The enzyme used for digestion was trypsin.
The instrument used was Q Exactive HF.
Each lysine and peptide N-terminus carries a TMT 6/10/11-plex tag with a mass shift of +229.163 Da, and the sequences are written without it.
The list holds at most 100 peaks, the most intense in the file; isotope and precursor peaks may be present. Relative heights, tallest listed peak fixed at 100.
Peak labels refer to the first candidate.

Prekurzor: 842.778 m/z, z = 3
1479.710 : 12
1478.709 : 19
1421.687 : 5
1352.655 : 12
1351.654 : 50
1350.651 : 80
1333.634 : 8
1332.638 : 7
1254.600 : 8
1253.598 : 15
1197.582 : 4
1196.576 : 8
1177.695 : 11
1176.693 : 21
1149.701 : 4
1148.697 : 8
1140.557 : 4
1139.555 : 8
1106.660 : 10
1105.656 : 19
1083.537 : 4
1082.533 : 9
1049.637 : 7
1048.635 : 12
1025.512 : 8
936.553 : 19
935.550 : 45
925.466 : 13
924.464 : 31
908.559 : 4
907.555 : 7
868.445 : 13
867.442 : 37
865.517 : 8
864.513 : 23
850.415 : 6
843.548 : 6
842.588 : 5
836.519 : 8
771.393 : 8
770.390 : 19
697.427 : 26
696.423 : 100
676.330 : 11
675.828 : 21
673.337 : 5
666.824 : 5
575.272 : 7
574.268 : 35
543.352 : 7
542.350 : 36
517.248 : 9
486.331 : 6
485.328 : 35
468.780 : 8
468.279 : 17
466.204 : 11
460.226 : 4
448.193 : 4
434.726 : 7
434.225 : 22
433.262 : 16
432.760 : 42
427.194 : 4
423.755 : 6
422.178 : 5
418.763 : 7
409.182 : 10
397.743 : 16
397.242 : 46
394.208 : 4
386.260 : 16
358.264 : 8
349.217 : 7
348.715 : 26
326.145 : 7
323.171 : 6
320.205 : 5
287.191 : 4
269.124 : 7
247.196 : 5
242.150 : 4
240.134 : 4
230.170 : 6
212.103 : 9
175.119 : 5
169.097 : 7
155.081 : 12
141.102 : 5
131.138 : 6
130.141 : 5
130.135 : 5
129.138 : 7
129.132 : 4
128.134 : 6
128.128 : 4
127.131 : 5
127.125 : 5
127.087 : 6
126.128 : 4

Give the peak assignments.
y1 = 175.119 | y6 = 460.226 | y7 = 517.248 | y8 = 574.268 | y9 = 673.337 | y10 = 770.390 | y11 = 867.442 | y11++ = 434.225 | y12 = 924.464 | y13 = 1025.512 | y14 = 1082.533 | y15 = 1139.555 | y16 = 1196.576 | y17 = 1253.598 | y18 = 1350.651 | y18++ = 675.828 | y19 = 1421.687 | y20 = 1478.709 | b1 = 287.191 | b2 = 386.260 | b3 = 485.328 | b4 = 542.350 | b6 = 696.423 | b8 = 864.513 | b9 = 935.550 | b10 = 1048.635 | b11 = 1105.656 | b12 = 1176.693 | y11-NH3 = 850.415 | y18-H2O = 1332.638 | y18-NH3 = 1333.634 | y18-H2O++ = 666.824 | a2 = 358.264 | a8 = 836.519 | a9 = 907.555 | a12 = 1148.697 | int(GP-CO) = 127.087 | int(PA-CO) = 141.102 | int(GP) = 155.081 | int(PA) = 169.097 | int(GPG) = 212.103 | int(PAA) = 240.134 | int(AIG) = 242.150 | int(PGGG) = 269.124 | int(PGPA) = 323.171 | int(PGGGG) = 326.145 | int(PGPAA) = 394.208 | int(PGGGGT) = 427.194 | tag ion = 230.170 | reporter ion = 126.128 | reporter ion = 127.125 | reporter ion = 127.131 | reporter ion = 128.128 | reporter ion = 128.134 | reporter ion = 129.132 | reporter ion = 129.138 | reporter ion = 130.135 | reporter ion = 130.141 | reporter ion = 131.138 | y11++ iso1 = 434.726 | b3 iso1 = 486.331 | b4 iso1 = 543.352 | y8 iso1 = 575.272 | y18++ iso1 = 676.330 | b6 iso1 = 697.427 | y10 iso1 = 771.393 | b8 iso1 = 865.517 | y11 iso1 = 868.445 | a9 iso1 = 908.559 | y12 iso1 = 925.466 | b9 iso1 = 936.553 | b10 iso1 = 1049.637 | y14 iso1 = 1083.537 | b11 iso1 = 1106.660 | y15 iso1 = 1140.557 | a12 iso1 = 1149.701 | b12 iso1 = 1177.695 | y16 iso1 = 1197.582 | y17 iso1 = 1254.600 | y18 iso1 = 1351.654 | y18 iso2 = 1352.655 | y20 iso1 = 1479.710

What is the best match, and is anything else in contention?
GVVGPGPAAIGAPGGGGTGPPVGGGGGGGR
Confidence: confident